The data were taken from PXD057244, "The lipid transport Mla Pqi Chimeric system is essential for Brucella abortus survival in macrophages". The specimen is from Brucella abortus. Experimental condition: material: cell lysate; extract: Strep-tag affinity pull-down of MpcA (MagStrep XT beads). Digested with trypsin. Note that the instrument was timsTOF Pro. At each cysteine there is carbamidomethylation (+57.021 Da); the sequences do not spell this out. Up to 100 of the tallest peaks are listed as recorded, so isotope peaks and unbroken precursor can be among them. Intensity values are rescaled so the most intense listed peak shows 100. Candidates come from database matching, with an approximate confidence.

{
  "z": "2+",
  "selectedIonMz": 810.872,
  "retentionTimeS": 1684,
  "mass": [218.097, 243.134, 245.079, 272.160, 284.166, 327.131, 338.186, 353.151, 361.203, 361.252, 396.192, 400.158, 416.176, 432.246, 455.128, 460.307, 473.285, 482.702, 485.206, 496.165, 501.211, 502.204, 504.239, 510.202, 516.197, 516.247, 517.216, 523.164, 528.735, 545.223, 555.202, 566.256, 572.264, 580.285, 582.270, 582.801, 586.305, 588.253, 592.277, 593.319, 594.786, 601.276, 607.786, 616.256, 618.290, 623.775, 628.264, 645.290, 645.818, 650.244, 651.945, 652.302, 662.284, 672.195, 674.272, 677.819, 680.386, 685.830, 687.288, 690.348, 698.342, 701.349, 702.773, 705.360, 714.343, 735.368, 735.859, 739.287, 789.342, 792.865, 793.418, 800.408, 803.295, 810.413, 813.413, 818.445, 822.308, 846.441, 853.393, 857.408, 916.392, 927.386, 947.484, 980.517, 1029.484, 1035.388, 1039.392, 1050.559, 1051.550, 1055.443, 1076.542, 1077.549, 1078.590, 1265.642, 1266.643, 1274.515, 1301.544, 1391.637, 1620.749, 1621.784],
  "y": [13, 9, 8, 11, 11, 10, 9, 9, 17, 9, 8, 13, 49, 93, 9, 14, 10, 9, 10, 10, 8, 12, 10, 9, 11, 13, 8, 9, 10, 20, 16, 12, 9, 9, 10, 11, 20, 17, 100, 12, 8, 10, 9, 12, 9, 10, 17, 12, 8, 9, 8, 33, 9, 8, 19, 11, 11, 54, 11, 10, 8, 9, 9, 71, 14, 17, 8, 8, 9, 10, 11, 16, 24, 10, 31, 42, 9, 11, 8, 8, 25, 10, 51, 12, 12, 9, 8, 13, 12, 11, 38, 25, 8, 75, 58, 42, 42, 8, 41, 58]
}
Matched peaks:
- y4, 432.25
- y5 +C, 592.28
- y6 +L, 705.36
- y7 +I, 818.45
- y8 +E, 947.48
- y9 +E, 1076.54
- y12 +DAE, 1391.64
- b5, 416.18
- b6 +E, 545.22
- b7 +E, 674.27
- b8 +E, 803.30
- b9 +I, 916.39
- b10 +L, 1029.48
- y10-NH3++, 594.79
- b4-H2O, 327.13
- p, 1620.75
- int(EILC), 516.25
- y9 isotope, 1077.55
Interpretation: ASADAEEEILCPSTK
P(correct): 99%
PTMs: only the fixed ones
Molecular formula: C66H109N17O28S
Backbone bonds with an ion: 8 of 14
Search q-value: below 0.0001
Species: Brucella abortus
Neutral mass: 1619.729 Da